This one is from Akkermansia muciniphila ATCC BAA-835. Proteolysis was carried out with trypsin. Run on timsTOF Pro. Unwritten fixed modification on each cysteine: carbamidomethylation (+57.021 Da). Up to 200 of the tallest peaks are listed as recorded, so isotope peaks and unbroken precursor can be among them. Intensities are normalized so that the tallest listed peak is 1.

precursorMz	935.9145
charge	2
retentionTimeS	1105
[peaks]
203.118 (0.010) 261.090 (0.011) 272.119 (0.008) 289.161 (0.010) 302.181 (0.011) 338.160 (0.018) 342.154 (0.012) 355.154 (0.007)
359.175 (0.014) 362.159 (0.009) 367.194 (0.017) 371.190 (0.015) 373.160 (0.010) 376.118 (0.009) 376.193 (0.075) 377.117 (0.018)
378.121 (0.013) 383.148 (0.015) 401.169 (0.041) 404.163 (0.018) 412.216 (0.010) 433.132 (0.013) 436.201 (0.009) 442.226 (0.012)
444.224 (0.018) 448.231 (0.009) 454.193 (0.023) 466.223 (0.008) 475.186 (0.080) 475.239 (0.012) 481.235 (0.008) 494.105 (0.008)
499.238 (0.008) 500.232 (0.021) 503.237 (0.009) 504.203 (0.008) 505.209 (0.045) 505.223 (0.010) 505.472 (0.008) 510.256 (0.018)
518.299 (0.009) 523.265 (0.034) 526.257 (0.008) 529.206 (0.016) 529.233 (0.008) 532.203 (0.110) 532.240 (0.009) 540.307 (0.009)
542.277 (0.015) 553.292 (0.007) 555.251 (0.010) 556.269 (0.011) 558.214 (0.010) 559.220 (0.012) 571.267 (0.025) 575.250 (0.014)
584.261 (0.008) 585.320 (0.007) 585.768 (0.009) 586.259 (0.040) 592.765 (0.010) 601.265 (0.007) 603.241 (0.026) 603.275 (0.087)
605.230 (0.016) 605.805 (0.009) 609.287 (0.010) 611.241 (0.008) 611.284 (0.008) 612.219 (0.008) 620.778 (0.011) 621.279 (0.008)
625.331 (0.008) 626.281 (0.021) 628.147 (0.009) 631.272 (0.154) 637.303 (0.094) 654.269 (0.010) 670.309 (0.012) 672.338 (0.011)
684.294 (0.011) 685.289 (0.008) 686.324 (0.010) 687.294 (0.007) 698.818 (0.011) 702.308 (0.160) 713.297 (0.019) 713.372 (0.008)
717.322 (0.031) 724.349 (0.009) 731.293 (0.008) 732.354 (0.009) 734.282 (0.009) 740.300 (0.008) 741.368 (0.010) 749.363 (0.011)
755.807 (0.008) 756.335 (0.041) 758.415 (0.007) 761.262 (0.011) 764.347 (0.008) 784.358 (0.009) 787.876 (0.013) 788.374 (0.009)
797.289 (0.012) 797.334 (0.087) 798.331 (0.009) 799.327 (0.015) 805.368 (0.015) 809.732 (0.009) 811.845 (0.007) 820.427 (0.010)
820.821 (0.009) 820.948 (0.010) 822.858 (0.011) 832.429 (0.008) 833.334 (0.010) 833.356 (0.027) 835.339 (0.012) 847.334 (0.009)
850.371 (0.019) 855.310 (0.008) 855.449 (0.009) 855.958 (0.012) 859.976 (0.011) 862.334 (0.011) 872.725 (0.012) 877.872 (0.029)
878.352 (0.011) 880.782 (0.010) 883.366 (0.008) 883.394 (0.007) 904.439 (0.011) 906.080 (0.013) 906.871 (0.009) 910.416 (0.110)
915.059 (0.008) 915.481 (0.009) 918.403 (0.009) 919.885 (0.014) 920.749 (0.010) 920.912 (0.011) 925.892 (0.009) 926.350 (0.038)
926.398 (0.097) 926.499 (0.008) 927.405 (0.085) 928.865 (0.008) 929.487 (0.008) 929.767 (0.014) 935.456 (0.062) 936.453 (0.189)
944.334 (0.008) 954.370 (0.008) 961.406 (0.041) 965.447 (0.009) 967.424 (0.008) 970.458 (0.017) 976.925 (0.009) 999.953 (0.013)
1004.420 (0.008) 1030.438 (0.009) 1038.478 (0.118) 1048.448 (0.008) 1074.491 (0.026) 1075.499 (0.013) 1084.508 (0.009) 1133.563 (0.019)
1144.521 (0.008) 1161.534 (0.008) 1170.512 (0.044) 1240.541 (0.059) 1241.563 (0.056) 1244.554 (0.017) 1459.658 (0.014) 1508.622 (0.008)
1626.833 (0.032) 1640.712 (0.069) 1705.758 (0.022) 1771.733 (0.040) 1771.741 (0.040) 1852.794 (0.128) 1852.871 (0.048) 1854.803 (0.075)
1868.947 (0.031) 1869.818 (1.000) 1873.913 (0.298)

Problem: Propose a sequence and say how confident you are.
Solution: VMEDGVAMQLCNFSNR
How sure: 0.99
Close rivals: nothing close

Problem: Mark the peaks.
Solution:
289.161 y2
376.193 y3
523.265 y4
637.303 y5
797.334 y6
910.416 y7
1038.478 y8
1240.541 y10
620.778 y10 2+
670.309 y11 2+
698.818 y12 2+
756.335 y13 2+
1640.712 y14
1771.741 y15
475.186 b4
532.203 b5
631.272 b6
702.308 b7
833.356 b8
961.406 b9
1074.491 b10
811.845 y14-H2O 2+
877.872 y15-NH3 2+
684.294 b7-H2O
203.118 a2
603.275 a6
359.175 internal GVAM
376.118 internal MED
444.224 internal AMQL
621.279 y10 2+ iso1
798.331 y6 iso1
1075.499 b10 iso1

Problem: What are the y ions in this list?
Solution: y2, y3, y4, y5, y6, y7, y8, y10, y11, y12, y13, y14 and y15.